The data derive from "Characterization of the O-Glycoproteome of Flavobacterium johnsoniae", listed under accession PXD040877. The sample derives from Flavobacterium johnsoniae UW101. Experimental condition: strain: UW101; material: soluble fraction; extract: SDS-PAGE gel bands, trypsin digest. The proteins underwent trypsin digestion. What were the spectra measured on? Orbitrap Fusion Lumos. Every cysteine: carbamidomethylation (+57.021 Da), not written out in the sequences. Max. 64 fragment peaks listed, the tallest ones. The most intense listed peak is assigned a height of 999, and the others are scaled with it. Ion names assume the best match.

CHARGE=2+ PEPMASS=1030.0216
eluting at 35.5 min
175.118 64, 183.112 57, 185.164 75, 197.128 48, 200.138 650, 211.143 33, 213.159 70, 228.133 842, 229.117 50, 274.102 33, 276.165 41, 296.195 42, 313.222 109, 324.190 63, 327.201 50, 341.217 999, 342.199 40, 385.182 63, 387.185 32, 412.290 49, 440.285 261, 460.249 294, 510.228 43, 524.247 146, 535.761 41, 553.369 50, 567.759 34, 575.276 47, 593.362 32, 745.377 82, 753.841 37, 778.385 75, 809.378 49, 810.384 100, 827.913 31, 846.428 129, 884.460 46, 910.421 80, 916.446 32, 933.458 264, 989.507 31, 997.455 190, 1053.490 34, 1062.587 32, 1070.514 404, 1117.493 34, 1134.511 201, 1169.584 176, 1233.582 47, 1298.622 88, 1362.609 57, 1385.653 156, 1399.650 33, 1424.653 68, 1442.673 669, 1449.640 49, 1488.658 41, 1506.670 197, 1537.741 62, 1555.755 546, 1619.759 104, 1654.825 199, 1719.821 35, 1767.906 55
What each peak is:
175.118 → y1
185.164 → LV-CO internal
200.138 → a2
213.159 → LV internal
228.133 → b2
229.117 → EV internal
274.102 → GSE internal
276.165 → y2
313.222 → a3
324.190 → b3-NH3
341.217 → b3
387.185 → IGSE internal
412.290 → a4
440.285 → b4
460.249 → y4-CH4SO
524.247 → y4
535.761 → y10-CH4SO^2+
553.369 → b5
567.759 → y10^2+
575.276 → y5-CH4SO
593.362 → b6-NH3
745.377 → y7-CH4SO
753.841 → y14^2+
778.385 → y15-CH4SO^2+
809.378 → y7
810.384 → y15^2+
846.428 → y8-CH4SO
910.421 → y8
933.458 → y9-CH4SO
997.455 → y9
1062.587 → b10
1070.514 → y10-CH4SO
1117.493 → y10-NH3
1134.511 → y10
1169.584 → y11-CH4SO
1233.582 → y11
1298.622 → y12-CH4SO
1385.653 → y13-CH4SO
1442.673 → y14-CH4SO
1488.658 → y14-H2O
1506.670 → y14
1555.755 → y15-CH4SO
1619.759 → y15
1654.825 → y16-CH4SO
1767.906 → y17-CH4SO
Putative peptide: NILVIGSEVHSTGLDM[+15.9949]TTR (very high)
Modified residues: oxidation on M16; Formula: C86H147N25O31S; Monoisotopic mass: 2058.0416 Da; Precursor mass error: -6.3 ppm; Cleavages seen: 12 of 18; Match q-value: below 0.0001; Source protein: Beta-ketoacyl-[acyl-carrier-protein] synthase III (fabH, A5FNC5); Protein's organism: Flavobacterium johnsoniae; Neutral mass: 2058.029 Da; Stretches of unproven order: N1-I2, G6-E8, G13-D15, M16-T17